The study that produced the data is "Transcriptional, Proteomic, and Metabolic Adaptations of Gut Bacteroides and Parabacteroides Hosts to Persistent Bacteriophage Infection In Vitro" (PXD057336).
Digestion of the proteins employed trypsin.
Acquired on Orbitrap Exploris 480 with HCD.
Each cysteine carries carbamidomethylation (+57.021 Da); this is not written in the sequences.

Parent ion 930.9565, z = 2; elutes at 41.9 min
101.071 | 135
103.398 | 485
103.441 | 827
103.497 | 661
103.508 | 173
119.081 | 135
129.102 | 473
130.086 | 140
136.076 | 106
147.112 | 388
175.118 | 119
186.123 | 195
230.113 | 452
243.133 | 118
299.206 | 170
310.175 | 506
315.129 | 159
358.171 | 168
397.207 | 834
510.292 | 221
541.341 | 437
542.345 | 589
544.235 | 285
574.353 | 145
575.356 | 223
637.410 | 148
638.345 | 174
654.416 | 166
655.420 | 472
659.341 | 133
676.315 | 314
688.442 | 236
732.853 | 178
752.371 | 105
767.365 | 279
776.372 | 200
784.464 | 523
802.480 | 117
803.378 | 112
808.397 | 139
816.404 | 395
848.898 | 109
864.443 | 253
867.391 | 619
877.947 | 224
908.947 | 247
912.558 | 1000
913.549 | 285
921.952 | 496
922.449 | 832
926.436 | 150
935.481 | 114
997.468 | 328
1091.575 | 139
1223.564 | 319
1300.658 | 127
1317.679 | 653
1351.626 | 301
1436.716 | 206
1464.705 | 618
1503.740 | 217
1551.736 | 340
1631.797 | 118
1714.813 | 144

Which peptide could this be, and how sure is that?
TQQGEPERAPEQISYK, confident, 99%

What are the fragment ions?
397.207 y3, 922.449 parent-NH3^2+, 1317.679 y11, 1464.705 b13, 310.175 y2, 921.952 parent-H2O^2+, 129.102 y1-H2O, 230.113 b2, 816.404 y14^2+, 147.112 y1, 1551.736 b14, 997.468 b9, 1223.564 b11, 676.315 b12^2+, 1351.626 b12, 544.235 b5, 767.365 b14-H2O^2+, 864.443 y7, 510.292 y4, 1503.740 y13, 1436.716 a13, 776.372 b14^2+, 732.853 b13^2+, 638.345 y5, 358.171 b3, 315.129 internal-QGE, 926.436 b8, 1714.813 b15, 130.086 y1-NH3, 1091.575 y9, 101.071 immonium Q, 659.341 y11^2+, 1300.658 y11-NH3, 1631.797 y14, 935.481 y8, 848.898 b15-H2O^2+, 136.076 immonium Y, 752.371 y13^2+

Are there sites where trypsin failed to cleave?
n = 1; after R8.

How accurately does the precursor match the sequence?
The theoretical value, m/z 930.9580, yields a relative error of -1.6 ppm.

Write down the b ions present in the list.
b2, b3, b5, b8, b9, b11, b12, b13, b14 and b15.